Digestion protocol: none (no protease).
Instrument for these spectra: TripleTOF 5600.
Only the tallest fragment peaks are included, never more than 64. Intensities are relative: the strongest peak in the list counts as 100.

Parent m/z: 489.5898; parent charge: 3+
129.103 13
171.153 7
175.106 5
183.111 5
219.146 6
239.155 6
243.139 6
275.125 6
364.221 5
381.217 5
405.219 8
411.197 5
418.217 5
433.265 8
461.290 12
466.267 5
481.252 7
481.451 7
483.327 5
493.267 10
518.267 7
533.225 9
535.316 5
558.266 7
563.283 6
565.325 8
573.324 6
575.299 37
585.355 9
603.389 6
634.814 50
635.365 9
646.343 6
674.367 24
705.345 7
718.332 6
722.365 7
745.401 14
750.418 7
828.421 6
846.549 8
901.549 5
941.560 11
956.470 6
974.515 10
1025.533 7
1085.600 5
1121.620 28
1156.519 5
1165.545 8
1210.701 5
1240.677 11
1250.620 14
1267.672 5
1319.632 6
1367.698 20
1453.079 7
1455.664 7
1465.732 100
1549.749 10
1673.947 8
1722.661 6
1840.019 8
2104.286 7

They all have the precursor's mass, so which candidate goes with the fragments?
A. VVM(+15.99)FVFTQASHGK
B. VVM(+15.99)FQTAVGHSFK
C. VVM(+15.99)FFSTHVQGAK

B. Matched b and y ions stand at 4 for A, 9 for B and 5 for C.

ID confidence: 99%
Peak labels: 381.22: y3; 518.27: y4; 575.30: y5; 674.37: y6; 745.40: y7; 974.52: y9; 634.81: y11 2+; 1367.70: y12; 722.37: b6; 129.10: y1-H2O; 558.27: y5-NH3; 1250.62: y11-H2O; 705.35: b6-NH3; 171.15: a2